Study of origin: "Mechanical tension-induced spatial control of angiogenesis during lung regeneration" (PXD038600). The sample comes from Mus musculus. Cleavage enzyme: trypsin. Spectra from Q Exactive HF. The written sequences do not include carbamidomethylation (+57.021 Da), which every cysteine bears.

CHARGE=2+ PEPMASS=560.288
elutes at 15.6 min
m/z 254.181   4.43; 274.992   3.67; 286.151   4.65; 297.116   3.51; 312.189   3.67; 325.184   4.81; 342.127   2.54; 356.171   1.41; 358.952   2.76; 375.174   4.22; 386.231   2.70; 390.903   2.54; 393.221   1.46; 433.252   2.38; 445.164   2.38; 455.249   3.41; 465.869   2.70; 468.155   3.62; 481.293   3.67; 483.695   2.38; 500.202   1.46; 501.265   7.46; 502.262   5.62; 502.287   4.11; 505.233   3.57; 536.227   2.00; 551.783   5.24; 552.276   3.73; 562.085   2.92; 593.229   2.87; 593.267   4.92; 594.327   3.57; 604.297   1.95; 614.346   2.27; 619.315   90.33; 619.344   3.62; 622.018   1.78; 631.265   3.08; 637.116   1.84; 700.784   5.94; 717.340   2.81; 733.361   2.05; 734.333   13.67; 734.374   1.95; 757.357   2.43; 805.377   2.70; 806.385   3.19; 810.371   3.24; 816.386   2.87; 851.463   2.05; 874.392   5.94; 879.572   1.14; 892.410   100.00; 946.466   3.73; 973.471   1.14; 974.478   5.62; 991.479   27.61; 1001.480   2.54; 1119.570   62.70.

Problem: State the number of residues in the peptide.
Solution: It has 10 residues.

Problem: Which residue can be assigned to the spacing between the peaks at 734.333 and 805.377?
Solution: That is a gap of 71.044, so it matches alanine (A) (residue mass 71.037).

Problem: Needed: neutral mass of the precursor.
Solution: First m/z − 1.00728, then × 2: 1118.561 Da.

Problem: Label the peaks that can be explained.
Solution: y3 393.221, y5 619.315, y6 734.333, y7 805.377, y8 892.410, y9 991.479, b5 501.265, y4-NH3 505.233, y8-H2O 874.392, y9-H2O 973.471, p 1119.570, internal-DPE 342.127

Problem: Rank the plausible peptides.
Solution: {"KVSADPEFAR": 0.99}